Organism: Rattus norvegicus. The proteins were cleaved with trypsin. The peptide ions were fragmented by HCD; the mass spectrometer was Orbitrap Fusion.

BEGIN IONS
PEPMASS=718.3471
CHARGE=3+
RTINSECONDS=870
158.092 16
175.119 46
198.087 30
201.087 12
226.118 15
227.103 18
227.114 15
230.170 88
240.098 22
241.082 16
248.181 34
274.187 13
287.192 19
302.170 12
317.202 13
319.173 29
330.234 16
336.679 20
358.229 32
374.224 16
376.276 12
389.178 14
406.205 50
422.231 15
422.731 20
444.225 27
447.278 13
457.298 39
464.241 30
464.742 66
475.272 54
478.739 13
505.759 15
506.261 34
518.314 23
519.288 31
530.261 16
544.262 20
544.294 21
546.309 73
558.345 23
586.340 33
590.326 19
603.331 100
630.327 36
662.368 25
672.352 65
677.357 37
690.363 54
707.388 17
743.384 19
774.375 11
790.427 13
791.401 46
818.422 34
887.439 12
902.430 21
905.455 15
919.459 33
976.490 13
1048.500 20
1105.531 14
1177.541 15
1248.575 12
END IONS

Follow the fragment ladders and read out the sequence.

The precursor m/z of 718.3471 at charge 3+ translates to a neutral mass of 2152.019 Da.

Beginning at water plus a proton (19.018), read the y ions from the C-terminus:
y1 175.119: +156.101 = R
y3 319.173: +144.054 = a gap that fits G + S (order open)
y4 406.205: +87.032 = S
y5 519.288: +113.083 = L/I
y6 590.326: +71.038 = A
y7 677.357: +87.031 = S
y8 791.401: +114.044 = N
y9 919.459: +128.058 = Q
y10 1048.500: +129.041 = E
y11 1177.541: +129.041 = E
y12 1248.575: +71.034 = A
Interval from the last y ion to the full peptide (MH+): 904.45 = a gap, not read here

b ions in order from the N-terminus, measured from a proton (1.007):
b1 287.192: +286.185 = G with the terminal +229.16
b2 374.224: +87.032 = S
b3 475.272: +101.048 = T
b4 546.309: +71.037 = A
b5 603.331: +57.022 = G
b6 690.363: +87.032 = S
b7 818.422: +128.059 = Q
b8 905.455: +87.033 = S
b9 976.490: +71.035 = A
b10 1105.531: +129.041 = E

What the steps support is (+229.16)-GSTAGSQSAEEQNSALS<144.054>R; they leave the rest open. L stands for leucine or isoleucine, which have the same mass.

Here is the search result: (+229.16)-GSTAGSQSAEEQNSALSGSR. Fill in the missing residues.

The gap of 144.054 is GS, calculated 144.053.
Total: 2152.020 Da calculated, 2152.019 Da from the precursor.

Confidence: 99%
Peaks accounted for: y1 = 175.119, y3 = 319.173, y4 = 406.205, y5 = 519.288, y6 = 590.326, y7 = 677.357, y8 = 791.401, y9 = 919.459, y10 = 1048.500, y11 = 1177.541, y12 = 1248.575, b1 = 287.192, b2 = 374.224, b3 = 475.272, b4 = 546.309, b5 = 603.331, b6 = 690.363, b7 = 818.422, b8 = 905.455, b9 = 976.490, b10 = 1105.531, y1-NH3 = 158.092, y4-NH3 = 389.178, y8-NH3 = 774.375, y9-NH3 = 902.430, b6-H2O = 672.352, b8-H2O = 887.439, a3 = 447.278, a4 = 518.314, a6 = 662.368, a7 = 790.427, internal AE = 201.087, tag ion = 230.170